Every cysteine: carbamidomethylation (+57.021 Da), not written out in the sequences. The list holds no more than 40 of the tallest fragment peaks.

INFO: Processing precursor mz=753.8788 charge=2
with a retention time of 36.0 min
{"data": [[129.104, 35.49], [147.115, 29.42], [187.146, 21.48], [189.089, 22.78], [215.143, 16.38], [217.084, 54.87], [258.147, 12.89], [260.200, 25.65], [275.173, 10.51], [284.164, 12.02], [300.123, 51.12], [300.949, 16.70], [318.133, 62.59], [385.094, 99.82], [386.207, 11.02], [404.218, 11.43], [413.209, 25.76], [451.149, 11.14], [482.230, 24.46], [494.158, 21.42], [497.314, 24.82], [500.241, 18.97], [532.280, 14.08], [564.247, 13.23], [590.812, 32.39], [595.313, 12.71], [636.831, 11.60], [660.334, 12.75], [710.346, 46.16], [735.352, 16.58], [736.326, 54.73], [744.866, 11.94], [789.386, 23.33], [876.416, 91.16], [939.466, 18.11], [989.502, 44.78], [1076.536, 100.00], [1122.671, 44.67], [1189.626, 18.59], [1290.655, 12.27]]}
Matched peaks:
y1 +K 147.115
y2 +Q 275.173
y3 +E 404.218
y4 +Q 532.280
y5 +Q 660.334
y6 +E 789.386
y7 +S 876.416
y8 +L 989.502
y9 +S 1076.536
y10 +L 1189.626
y10(2+) 595.313
y11 +T 1290.655
b2 +SE 217.084
b3 +T 318.133
y1-H2O 129.104
y2-NH3 258.147
y3-H2O 386.207
y11-H2O(2+) 636.831
b3-H2O 300.123
b4-H2O 413.209
b5-H2O 500.241
a2 189.089
precursor-H2O(2+) 744.866
int TL-CO 187.146
int TL 215.143
Peptide: SETLSLSEQQEQK (prob. 99%)
Modified residues: none; Chemical formula: C61H103N17O27; Matched intensity: 62%; Backbone bonds with an ion: 11 of 12; From protein: UPF0291 protein CKN69_07505 (CKN69_07505, A0A2R7ZZM5)

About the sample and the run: Sample details: material: bacterial cells; medium: meat simulation medium; time: exponential growth phase. The digestion used trypsin. Fragmentation by HCD; spectra measured on Q Exactive HF-X.